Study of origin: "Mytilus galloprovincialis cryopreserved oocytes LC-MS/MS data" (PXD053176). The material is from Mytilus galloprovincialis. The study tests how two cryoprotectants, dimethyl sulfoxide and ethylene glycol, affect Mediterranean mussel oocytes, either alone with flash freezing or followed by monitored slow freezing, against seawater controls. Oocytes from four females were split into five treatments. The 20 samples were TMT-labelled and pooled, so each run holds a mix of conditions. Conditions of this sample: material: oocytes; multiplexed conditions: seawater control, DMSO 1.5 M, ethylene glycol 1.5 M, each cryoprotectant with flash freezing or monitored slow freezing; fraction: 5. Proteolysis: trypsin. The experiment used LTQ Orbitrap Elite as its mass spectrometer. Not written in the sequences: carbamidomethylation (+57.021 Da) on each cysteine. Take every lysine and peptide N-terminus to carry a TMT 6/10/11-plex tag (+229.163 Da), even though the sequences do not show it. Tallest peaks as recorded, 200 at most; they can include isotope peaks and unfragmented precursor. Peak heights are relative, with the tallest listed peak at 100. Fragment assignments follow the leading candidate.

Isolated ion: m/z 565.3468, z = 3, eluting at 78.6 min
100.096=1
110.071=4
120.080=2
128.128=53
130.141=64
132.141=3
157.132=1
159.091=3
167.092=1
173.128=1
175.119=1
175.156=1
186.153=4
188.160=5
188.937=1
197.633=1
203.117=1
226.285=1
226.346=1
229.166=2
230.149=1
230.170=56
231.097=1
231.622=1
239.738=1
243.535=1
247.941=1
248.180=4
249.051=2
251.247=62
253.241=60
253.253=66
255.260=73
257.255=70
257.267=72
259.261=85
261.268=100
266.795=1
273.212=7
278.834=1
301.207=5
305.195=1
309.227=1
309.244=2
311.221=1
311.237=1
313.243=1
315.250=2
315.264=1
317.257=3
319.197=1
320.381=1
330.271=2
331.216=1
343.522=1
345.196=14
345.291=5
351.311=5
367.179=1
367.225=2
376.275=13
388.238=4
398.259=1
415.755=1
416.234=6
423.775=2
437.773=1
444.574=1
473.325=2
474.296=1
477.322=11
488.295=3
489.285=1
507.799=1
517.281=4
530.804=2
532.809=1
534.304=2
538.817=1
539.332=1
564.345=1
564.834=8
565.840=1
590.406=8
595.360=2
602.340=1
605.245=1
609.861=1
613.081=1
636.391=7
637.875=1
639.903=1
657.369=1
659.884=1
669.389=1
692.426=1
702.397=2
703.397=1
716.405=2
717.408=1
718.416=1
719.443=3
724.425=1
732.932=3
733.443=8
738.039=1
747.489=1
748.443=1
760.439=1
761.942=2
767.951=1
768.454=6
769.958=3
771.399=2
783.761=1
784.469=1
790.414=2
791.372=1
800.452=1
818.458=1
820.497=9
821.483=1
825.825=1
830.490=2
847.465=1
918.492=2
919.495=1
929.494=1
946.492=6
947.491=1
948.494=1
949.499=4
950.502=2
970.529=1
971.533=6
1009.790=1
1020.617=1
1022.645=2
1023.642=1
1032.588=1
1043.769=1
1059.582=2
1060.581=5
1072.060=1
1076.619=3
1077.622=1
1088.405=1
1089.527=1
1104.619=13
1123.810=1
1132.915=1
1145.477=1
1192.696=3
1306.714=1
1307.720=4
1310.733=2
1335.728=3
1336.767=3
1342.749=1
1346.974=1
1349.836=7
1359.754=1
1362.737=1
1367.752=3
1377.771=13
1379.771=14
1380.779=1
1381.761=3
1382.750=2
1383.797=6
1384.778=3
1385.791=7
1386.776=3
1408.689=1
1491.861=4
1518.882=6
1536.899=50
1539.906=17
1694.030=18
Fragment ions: 376.28 is y1 +K; 477.32 is y2 +T; 590.41 is y3 +I; 719.44 is y4 +E; 820.50 is y5 +T; 639.90 is y7^2+ +TK; 1349.84 is y8 +A; 345.20 is b1 +D; 416.23 is b2 +A; 517.28 is b3 +T; 437.77 is b4^2+ +K; 488.30 is b5^2+ +T; 1104.62 is b6 +E; 659.88 is b8^2+ +IT; 388.24 is a2; 489.29 is a3; 1694.03 is parent; 230.17 is whole tag; 128.13 is tag reporter; 130.14 is tag reporter
ID: DATKTEITK, 90%
Modifications: only the fixed ones | Chemical formula: C66[13C]12H135N14[15N]3O23 | Calculated monoisotopic mass: 1693.0230 Da | Matched intensity: 23% | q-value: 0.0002 | Protein's organism: Mytilus galloprovincialis | Precursor neutral mass: 1693.019 Da